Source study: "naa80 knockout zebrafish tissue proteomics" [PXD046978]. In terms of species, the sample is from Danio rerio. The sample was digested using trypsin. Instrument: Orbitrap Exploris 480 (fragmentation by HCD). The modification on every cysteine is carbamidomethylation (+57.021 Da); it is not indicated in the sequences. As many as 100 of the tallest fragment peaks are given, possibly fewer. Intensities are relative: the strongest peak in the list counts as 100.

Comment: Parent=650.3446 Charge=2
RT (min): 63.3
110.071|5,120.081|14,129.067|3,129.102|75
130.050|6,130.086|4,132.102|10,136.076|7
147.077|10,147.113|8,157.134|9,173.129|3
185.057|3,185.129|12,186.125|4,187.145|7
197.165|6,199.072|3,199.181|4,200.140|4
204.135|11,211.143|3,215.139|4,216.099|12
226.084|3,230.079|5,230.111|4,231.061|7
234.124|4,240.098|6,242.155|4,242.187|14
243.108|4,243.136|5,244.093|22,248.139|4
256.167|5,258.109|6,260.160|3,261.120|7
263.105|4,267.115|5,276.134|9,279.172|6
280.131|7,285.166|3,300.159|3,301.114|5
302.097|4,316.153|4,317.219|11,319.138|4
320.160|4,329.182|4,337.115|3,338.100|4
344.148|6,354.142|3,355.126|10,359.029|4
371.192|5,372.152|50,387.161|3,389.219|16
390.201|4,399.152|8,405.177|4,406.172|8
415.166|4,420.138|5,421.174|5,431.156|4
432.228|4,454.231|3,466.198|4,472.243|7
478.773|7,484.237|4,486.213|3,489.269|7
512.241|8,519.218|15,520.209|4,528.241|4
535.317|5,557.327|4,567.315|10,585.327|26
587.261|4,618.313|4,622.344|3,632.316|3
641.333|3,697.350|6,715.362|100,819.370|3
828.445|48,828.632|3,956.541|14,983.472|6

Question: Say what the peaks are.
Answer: 147.113 y1; 204.135 y2; 317.219 y3; 489.269 y5; 618.313 y6; 715.362 y7; 828.445 y8; 956.541 y9; 478.773 y9 2+; 535.317 y10 2+; 231.061 b2; 344.148 b3; 472.243 b4; 585.327 b5; 983.472 b9; 129.102 y1-H2O; 130.086 y1-NH3; 186.125 y2-H2O; 697.350 y7-H2O; 454.231 b4-H2O; 567.315 b5-H2O; 316.153 a3; 557.327 a5; 641.333 parent-H2O 2+; 302.097 int(EGD); 399.152 int(PEGD)

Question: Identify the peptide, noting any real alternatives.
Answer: DDLKLPEGDLGK
Confidence in the match: confident
Alternatives: none in contention

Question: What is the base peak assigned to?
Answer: That peak, m/z 715.362, is y7: the last 7 residues (PEGDLGK), charge 1+.

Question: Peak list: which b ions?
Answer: b2, b3, b4, b5 and b9.